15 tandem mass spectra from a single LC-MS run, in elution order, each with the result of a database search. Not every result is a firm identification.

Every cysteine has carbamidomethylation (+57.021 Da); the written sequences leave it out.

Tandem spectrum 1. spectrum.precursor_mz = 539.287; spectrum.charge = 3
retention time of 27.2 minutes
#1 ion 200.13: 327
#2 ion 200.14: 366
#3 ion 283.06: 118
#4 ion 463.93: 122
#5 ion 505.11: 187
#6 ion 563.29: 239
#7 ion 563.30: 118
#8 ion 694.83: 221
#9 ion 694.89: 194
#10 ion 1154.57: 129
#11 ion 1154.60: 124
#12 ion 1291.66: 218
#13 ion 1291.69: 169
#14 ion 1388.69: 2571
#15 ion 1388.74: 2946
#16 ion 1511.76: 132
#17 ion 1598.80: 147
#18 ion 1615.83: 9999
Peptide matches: {"NLPHQVQVHPQYR": "highly likely, 90%"}
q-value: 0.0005
Identified fragments: 1388.74: y11, 200.14: a2, 563.29: y4, 1291.66: y10, 1154.60: y9

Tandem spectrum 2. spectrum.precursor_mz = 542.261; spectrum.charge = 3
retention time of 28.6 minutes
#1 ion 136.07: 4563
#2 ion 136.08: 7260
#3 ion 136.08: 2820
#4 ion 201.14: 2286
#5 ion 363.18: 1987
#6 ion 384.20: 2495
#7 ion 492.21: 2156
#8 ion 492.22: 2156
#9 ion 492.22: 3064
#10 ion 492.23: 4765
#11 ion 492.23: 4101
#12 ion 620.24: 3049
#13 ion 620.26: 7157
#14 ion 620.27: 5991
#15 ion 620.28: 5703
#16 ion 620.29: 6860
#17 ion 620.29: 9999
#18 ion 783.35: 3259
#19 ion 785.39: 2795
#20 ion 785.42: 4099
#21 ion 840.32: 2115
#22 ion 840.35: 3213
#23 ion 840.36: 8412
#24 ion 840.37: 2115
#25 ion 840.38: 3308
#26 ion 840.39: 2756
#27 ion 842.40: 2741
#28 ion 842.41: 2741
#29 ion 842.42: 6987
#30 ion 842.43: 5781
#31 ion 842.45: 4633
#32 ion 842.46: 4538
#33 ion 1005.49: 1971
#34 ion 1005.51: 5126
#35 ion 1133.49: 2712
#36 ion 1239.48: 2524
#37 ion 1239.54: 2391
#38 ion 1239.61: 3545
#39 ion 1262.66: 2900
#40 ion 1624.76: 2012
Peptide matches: {"KQQLGTEGYQEMGR": "highly likely, 90%"}
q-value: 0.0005
Identified fragments: 840.36: y7, 842.43: b8, 620.28: y5, 136.07: immonium Y, 785.42: b7, 783.35: y6, 492.22: y4, 384.20: b7-H2O²⁺, 1624.76: p, 363.18: y3, 1005.49: b9

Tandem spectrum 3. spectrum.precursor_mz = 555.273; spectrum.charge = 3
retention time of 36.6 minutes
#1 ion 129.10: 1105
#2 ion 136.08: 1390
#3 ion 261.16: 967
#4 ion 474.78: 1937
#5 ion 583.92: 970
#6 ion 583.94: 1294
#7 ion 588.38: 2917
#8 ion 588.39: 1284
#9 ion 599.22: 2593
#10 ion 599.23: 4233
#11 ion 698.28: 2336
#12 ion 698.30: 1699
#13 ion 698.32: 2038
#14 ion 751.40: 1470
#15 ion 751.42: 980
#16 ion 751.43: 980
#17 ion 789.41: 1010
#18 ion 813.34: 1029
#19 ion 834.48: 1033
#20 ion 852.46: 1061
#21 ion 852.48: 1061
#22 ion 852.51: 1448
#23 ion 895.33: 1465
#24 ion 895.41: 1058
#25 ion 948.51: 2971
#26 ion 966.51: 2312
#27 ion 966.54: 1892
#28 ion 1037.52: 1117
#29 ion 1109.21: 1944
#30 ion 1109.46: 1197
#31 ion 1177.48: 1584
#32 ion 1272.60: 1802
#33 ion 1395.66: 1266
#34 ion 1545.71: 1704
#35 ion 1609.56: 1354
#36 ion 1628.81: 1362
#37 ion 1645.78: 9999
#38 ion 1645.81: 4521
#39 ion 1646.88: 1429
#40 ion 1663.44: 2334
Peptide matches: {"HMEGSGVNTYTLINK": "almost certain, 99%"}
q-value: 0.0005
Identified fragments: 599.23: b6, 948.51: y8-H2O, 588.38: y5, 698.28: b7, 966.54: y8, 1177.48: b11, 136.08: immonium Y, 129.10: y1-H2O, 852.48: y7, 834.48: y7-H2O, 751.43: y6, 261.16: y2

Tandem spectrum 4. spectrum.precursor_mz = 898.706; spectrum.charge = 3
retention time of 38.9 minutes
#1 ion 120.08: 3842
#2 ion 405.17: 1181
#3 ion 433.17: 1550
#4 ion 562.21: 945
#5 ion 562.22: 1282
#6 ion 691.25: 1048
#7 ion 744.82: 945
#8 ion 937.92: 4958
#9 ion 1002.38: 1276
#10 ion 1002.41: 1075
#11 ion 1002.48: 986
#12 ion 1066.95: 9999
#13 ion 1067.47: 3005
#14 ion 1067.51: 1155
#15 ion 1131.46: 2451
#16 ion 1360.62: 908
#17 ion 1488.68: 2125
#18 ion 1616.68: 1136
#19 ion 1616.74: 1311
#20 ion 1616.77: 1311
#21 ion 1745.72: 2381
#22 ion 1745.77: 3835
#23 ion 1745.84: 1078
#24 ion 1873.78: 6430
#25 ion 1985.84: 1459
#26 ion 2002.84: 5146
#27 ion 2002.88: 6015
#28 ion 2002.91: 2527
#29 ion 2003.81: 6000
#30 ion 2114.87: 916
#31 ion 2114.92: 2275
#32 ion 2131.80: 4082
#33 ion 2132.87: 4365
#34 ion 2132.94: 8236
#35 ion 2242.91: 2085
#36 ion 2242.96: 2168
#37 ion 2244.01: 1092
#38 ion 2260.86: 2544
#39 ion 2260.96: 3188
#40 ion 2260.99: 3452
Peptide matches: {"(-17.03)-QSSFEEEEEQQQEQEQEEERR": "highly likely, 90%"}
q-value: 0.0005
Identified fragments: 1066.95: y16²⁺, 937.92: y14²⁺, 2132.87: y16, 120.08: immonium F, 1745.77: y13, 1131.46: y17²⁺, 1488.68: y11, 433.17: b4, 1985.84: y15-H2O, 1616.74: y12, 691.25: b6, 744.82: y11²⁺, 562.21: b5, 2114.87: y16-H2O, 1360.62: y10

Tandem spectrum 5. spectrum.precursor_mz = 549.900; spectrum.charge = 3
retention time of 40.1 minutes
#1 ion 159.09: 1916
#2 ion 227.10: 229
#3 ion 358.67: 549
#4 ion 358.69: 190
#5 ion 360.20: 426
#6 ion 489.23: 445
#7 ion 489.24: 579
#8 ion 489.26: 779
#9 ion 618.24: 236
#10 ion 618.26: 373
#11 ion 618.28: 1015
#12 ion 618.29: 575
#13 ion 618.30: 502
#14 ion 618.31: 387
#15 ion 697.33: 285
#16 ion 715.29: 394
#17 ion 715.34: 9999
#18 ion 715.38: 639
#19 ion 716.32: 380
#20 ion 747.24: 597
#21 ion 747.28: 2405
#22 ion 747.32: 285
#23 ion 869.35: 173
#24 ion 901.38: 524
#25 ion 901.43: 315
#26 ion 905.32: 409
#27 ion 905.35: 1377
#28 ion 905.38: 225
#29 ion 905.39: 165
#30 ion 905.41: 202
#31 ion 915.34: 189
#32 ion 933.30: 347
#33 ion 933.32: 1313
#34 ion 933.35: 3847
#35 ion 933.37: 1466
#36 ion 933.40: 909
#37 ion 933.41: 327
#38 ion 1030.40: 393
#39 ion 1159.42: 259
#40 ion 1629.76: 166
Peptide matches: {"M(+15.99)EHGFEWPEEGQR": "almost certain, 98%"}
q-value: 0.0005
Identified fragments: 715.34: y6, 933.35: b7, 747.28: b6, 159.09: immonium W, 489.24: y4, 618.29: y5, 360.20: y3, 1030.40: b8, 901.43: y7, 697.33: y6-H2O, 618.24: b5, 915.34: b7-H2O

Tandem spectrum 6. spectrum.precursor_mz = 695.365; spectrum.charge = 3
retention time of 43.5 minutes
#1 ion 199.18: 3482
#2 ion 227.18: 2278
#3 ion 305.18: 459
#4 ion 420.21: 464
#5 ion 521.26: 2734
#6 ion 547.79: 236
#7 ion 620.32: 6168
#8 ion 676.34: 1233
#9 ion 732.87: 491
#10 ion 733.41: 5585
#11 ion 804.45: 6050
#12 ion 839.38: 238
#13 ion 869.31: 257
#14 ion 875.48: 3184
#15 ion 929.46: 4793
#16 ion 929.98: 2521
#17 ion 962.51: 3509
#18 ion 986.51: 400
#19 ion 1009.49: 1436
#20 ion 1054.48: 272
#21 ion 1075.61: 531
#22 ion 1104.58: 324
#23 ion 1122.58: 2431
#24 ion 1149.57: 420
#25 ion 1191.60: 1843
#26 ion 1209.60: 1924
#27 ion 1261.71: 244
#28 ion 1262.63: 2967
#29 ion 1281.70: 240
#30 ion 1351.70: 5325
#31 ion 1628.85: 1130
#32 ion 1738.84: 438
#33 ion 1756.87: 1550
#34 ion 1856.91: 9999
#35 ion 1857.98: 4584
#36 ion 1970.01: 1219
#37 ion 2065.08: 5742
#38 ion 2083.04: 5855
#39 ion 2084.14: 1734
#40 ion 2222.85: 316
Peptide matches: {"LLTQTEHGEISAAIVTDGTK": "almost certain, 99%"}
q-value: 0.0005
Identified fragments: 620.32: y6, 804.45: y8, 733.41: y7, 1351.70: b13, 929.46: y18²⁺, 962.51: y10, 199.18: a2, 875.48: y9, 1262.63: b12-H2O, 521.26: y5, 1122.58: b10, 227.18: b2, 1209.60: b11, 1191.60: b11-H2O, 1756.87: y17, 1009.49: b9, 676.34: b13²⁺, 1075.61: y11, 732.87: b14²⁺, 420.21: y4, 305.18: y3, 1738.84: y17-H2O, 1104.58: b10-H2O

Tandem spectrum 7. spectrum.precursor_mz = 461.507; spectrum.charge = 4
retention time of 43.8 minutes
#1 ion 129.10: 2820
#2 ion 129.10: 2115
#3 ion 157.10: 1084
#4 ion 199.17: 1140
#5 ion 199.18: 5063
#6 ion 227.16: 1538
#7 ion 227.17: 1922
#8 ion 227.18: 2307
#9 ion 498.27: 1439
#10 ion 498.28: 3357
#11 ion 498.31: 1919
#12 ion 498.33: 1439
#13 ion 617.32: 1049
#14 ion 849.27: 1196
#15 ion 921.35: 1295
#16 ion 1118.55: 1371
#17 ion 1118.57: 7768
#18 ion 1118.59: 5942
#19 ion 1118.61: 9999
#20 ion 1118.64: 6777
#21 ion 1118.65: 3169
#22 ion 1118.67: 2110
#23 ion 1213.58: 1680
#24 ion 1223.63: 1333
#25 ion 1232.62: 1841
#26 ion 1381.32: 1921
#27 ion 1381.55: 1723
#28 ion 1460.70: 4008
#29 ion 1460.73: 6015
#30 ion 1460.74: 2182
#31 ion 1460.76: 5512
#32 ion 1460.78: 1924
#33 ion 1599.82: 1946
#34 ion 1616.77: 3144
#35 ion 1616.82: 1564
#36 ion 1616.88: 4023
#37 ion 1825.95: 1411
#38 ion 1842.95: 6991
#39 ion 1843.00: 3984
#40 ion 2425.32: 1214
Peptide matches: {"IIGVDLNPNRFEEAKK": "highly likely, 90%"}
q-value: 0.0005
Identified fragments: 1118.59: y9, 199.18: a2, 1843.00: p, 498.28: b5, 129.10: y1-H2O, 1460.74: y12, 1599.82: y14-NH3, 227.17: b2, 1232.62: y10, 1616.82: y14

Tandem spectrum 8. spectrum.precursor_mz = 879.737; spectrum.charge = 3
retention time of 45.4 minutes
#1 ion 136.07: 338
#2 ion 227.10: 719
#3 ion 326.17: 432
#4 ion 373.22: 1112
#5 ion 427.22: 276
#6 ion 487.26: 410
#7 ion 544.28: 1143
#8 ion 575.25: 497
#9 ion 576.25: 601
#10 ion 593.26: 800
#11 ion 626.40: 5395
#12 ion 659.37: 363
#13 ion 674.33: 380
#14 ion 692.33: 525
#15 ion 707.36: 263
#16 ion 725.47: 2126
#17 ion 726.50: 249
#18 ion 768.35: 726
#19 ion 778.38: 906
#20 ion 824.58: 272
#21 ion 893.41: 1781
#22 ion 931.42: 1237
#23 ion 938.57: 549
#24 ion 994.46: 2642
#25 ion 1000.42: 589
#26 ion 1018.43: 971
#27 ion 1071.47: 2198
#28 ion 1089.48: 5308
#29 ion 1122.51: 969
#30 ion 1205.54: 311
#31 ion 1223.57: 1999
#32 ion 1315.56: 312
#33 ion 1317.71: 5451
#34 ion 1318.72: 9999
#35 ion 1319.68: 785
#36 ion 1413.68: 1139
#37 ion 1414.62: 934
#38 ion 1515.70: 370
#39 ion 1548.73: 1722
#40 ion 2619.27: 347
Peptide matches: {"(+42.01)-AHFQNQYSAPEVTQTDAYGNPTR": "almost certain, 99%"}
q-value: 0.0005
Identified fragments: 1089.48: b9, 994.46: y9, 1071.47: b9-H2O, 1223.57: y11, 893.41: y8, 1548.73: y14, 931.42: b7, 544.28: y5, 373.22: y3, 1018.43: b8, 1122.51: y10, 1414.62: b12, 778.38: y7, 768.35: b6, 227.10: internal-PE, 1000.42: b8-H2O, 326.17: internal-PEV, 487.26: y4, 1515.70: b13, 136.07: immonium Y, 1315.56: b11, 1205.54: y11-H2O, 427.22: internal-PEVT, 707.36: y6

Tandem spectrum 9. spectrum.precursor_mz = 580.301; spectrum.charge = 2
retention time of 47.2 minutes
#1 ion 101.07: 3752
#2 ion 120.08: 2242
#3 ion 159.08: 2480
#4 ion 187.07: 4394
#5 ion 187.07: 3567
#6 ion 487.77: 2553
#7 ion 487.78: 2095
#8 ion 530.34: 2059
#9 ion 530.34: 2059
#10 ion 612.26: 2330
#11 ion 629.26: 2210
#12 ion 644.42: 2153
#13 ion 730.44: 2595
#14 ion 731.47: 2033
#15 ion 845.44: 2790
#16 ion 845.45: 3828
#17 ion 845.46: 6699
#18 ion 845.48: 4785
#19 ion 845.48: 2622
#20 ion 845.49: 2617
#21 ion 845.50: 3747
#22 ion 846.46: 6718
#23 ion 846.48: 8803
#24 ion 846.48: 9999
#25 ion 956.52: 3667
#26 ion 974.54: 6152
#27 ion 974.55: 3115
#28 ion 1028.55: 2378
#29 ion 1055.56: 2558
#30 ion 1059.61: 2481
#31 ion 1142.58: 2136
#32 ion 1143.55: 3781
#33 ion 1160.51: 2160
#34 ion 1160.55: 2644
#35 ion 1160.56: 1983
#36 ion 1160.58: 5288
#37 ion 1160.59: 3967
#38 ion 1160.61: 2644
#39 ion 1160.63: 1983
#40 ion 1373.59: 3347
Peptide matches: {"DAQDSLEILR": "highly likely, 90%"}
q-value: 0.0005
Identified fragments: 845.48: y7, 101.07: immonium Q, 956.52: y8-NH3, 187.07: b2, 730.44: y6, 612.26: b6-H2O, 530.34: y4

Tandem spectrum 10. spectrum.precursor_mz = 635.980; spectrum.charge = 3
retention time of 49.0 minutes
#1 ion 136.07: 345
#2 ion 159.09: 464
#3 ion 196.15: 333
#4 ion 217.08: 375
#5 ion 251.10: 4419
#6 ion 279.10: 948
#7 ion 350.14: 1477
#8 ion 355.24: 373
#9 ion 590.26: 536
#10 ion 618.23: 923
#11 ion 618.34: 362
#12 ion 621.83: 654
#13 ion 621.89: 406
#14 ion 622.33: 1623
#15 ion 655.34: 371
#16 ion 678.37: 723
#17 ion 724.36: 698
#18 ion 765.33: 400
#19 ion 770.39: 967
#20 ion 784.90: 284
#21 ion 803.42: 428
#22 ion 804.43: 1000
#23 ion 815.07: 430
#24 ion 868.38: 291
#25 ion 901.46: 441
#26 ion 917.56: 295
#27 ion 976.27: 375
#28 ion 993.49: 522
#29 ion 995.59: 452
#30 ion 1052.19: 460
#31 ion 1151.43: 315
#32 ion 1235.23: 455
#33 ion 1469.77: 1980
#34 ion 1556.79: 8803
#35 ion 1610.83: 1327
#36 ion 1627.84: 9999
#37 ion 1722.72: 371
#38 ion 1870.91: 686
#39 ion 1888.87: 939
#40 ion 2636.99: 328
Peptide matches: {"DYASNLTEDDLLQRPR": "highly likely, 90%"}
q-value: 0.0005
Identified fragments: 1627.84: y14, 1556.79: y13, 251.10: a2, 1469.77: y12, 350.14: b3, 1610.83: y14-NH3, 770.39: y13-NH3²⁺, 279.10: b2, 678.37: y11²⁺, 621.83: y10²⁺, 136.07: immonium Y

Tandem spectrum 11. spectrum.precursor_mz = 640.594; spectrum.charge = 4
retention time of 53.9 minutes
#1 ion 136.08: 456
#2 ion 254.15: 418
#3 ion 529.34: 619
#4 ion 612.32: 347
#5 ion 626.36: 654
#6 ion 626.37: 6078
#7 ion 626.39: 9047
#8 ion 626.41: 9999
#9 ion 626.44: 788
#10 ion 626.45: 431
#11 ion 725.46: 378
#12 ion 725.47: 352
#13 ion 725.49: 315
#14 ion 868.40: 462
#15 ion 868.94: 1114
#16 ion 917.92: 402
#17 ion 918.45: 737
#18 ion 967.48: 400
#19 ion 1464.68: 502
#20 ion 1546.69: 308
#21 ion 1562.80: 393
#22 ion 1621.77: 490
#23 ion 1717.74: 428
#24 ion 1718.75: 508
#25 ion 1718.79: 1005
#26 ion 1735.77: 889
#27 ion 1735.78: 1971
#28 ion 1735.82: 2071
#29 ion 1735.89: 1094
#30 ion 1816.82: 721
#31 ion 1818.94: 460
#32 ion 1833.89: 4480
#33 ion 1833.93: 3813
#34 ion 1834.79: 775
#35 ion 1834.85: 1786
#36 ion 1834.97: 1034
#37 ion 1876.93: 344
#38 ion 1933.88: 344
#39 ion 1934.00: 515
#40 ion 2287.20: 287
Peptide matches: {"GTLTFLTHENKESYNVVPGVVVR": "about even, 60%"}
Identified fragments: 626.39: y6, 1735.82: b15, 1718.79: b15-NH3, 1934.00: b17, 1621.77: b14, 868.40: b15²⁺, 136.08: immonium Y, 254.15: b3-H2O, 967.48: b17²⁺, 725.47: y7, 612.32: b16³⁺

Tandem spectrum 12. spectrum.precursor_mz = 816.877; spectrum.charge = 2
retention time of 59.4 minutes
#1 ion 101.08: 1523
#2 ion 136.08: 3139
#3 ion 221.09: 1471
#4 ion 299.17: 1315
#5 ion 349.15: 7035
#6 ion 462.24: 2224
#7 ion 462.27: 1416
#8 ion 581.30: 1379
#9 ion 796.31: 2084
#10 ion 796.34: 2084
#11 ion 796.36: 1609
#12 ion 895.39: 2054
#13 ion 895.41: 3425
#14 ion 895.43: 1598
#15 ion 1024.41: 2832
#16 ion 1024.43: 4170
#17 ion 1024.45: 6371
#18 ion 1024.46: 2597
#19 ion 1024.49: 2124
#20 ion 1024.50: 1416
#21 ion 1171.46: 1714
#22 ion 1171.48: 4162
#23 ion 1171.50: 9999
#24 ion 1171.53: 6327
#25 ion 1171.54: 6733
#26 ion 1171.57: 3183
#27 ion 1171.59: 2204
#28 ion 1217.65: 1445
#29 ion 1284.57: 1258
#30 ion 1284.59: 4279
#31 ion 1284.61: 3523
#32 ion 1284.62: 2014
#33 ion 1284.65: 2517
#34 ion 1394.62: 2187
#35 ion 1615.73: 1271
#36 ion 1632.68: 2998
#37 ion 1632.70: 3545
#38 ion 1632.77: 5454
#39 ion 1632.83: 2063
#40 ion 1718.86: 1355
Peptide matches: {"YGQLFEVEEDEFK": "almost certain, 99%"}
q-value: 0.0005
Identified fragments: 349.15: b3, 1024.45: y8, 1171.53: y9, 1632.77: p, 1284.61: y10, 895.41: y7, 136.08: immonium Y, 462.24: b4, 796.34: y6, 221.09: b2, 299.17: internal-GQL

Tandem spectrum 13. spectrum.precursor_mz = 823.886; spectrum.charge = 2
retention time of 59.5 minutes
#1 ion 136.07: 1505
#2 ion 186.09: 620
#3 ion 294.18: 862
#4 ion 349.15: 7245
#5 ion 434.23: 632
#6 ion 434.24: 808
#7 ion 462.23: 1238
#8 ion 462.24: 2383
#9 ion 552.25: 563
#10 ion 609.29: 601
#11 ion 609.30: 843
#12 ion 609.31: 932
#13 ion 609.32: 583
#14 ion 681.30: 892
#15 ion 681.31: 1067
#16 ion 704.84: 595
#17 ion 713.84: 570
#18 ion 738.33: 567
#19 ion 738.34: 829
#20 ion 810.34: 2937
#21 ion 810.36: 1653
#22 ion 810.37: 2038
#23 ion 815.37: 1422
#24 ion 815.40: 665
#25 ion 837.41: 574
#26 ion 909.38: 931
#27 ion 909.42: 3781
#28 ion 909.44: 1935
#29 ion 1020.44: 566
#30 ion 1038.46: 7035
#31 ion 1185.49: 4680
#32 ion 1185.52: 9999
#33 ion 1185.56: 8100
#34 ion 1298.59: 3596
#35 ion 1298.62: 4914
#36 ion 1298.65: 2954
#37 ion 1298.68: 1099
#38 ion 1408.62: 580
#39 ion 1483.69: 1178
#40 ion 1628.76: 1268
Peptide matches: {"YGQLFEVEEEEFK": "almost certain, 99%"}
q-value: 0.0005
Identified fragments: 1185.52: y9, 349.15: b3, 1038.46: y8, 1298.62: y10, 909.42: y7, 462.24: b4, 810.36: y6, 136.07: immonium Y, 815.37: p-NH3²⁺, 1483.69: y12, 681.31: y5, 294.18: y2, 609.30: b5, 738.34: b6, 434.24: a4, 837.41: b7, 713.84: y11²⁺, 1020.44: y8-H2O

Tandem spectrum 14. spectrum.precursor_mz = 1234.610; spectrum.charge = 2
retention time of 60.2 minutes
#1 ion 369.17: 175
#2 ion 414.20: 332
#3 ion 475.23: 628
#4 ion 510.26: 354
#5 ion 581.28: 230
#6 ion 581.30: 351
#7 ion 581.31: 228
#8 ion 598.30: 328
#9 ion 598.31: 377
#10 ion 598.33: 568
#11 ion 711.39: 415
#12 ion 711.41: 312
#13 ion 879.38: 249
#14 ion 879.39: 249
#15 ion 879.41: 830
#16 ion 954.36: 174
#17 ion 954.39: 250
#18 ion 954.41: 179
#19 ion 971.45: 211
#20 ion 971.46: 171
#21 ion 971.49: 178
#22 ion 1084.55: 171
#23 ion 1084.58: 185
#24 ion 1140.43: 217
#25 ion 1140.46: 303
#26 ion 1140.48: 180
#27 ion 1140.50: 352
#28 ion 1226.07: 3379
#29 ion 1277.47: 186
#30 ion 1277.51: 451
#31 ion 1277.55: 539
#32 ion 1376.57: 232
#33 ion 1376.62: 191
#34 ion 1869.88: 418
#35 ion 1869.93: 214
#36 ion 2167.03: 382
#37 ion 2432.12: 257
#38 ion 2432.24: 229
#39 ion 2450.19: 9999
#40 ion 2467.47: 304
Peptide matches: {"QGDIIALPQGVVHWSYNDGNER": "highly likely, 90%"}
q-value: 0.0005
Identified fragments: 1226.07: p-NH3²⁺, 879.41: y15²⁺, 475.23: y4, 1277.51: y10, 598.31: b6, 510.26: b5-NH3, 581.30: b6-NH3, 414.20: b4, 711.41: b7, 954.39: y8, 1376.62: y11, 1140.48: y9, 1084.55: y19²⁺, 971.46: y17²⁺

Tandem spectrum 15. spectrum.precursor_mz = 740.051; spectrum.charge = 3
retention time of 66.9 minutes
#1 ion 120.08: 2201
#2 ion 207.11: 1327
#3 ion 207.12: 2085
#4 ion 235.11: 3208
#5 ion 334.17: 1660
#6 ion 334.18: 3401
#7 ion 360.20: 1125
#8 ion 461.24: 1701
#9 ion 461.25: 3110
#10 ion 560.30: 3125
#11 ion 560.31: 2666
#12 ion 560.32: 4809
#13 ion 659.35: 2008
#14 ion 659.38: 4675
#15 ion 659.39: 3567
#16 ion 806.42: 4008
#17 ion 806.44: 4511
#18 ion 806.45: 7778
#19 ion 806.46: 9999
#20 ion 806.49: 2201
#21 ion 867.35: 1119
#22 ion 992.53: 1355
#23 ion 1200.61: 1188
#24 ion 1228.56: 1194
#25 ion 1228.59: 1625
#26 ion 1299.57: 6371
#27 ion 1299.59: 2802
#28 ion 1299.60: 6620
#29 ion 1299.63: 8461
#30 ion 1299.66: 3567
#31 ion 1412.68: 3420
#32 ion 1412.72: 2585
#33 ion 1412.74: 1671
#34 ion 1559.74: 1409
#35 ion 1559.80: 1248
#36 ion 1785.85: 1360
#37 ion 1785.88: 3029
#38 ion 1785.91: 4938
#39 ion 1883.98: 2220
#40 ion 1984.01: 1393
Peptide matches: {"SFVVPNHFDANAIFVVTQGR": "almost certain, 99%"}
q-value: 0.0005
Identified fragments: 806.45: y7, 1299.60: b12, 1785.91: y16, 659.38: y6, 1412.68: b13, 334.18: b3, 235.11: b2, 461.25: y4, 560.31: y5, 120.08: immonium F, 1559.74: b14, 1984.01: y18, 992.53: y18²⁺, 207.11: a2, 1228.56: b11, 360.20: y3

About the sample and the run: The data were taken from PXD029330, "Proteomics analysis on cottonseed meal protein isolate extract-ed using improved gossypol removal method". The sample under study is from Gossypium hirsutum. The study developed an alkaline extraction with an acidified ethanol gossypol-removal step to make a cottonseed meal protein isolate fit for human food. Label-free shotgun proteomics compared the isolate before and after gossypol removal, with three biological replicates each. Digestibility fractions from an in vitro pepsin and trypsin/chymotrypsin assay were also profiled. Protease used: trypsin. The measurements were made on TripleTOF 6600.